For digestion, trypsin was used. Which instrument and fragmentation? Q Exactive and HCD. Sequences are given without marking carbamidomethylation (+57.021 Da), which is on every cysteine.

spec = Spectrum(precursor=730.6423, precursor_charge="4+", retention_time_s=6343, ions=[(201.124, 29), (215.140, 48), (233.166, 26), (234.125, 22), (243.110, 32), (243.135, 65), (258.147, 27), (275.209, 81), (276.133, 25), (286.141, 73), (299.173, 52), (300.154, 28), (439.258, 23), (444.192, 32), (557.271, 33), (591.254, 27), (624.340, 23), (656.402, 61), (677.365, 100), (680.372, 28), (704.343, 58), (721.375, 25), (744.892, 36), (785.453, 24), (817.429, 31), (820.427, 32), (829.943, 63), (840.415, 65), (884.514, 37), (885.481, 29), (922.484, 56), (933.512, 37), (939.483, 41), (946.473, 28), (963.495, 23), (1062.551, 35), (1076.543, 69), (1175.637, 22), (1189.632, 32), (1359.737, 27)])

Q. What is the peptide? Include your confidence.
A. LANFGAFLELGQGIEGLLHVSEFSDKK (prob. 0.99)

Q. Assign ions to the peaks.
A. 275.209 is y2, 1076.543 is y9, 840.415 is y7, 243.135 is internal-LE, 829.943 is y15^2, 704.343 is b7-17, 922.484 is y17^2, 299.173 is b3, 215.140 is internal-LE-28, 939.483 is y8, 744.892 is y13^2, 557.271 is b6-17, 243.110 is internal-GQG, 1189.632 is y10, 817.429 is b8-17, 300.154 is internal-ELG, 680.372 is y12^2, 946.473 is b9-17, 1359.737 is y12, 721.375 is b7, 276.133 is internal-FGA, 963.495 is b9, 624.340 is y5

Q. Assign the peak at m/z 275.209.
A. The annotation at m/z 275.209 is y2, which stands for the last 2 residues (KK), charge 1+.